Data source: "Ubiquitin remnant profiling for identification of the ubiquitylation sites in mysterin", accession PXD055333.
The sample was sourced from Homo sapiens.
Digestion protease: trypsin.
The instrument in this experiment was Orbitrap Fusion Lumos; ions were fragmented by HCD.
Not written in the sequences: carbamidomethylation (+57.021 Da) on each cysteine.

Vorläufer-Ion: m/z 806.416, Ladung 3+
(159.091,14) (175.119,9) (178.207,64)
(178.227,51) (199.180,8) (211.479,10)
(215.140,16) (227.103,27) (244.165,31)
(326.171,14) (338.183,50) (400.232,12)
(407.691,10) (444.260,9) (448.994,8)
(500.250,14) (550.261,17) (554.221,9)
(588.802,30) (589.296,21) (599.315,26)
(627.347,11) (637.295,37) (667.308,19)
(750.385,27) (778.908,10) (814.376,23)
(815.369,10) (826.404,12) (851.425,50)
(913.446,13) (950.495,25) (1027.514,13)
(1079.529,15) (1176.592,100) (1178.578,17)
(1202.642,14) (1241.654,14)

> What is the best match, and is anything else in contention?
ELTWLK(gg)QEVPEVTLSPDYR
Estimated confidence: confident, 99%

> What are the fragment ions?
| m/z | ion |
|---|---|
| 175.12 | y1 |
| 338.18 | y2 |
| 550.26 | y4 |
| 637.30 | y5 |
| 750.39 | y6 |
| 851.43 | y7 |
| 950.50 | y8 |
| 1079.53 | y9 |
| 1176.59 | y10 |
| 588.80 | y10²⁺ |
| 1241.65 | b9 |
| 326.17 | b3-H2O |
| 215.14 | a2 |
| 227.10 | PE internal |
| 500.25 | K(gg)QE internal |
| 599.32 | K(gg)QEV internal |
| 159.09 | imm. W |

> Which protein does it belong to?
Puratrophin-1 (PLEKHG4, Q58EX7), residues 400 to 418.

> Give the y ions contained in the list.
y1, y2, y4, y5, y6, y7, y8, y9 and y10.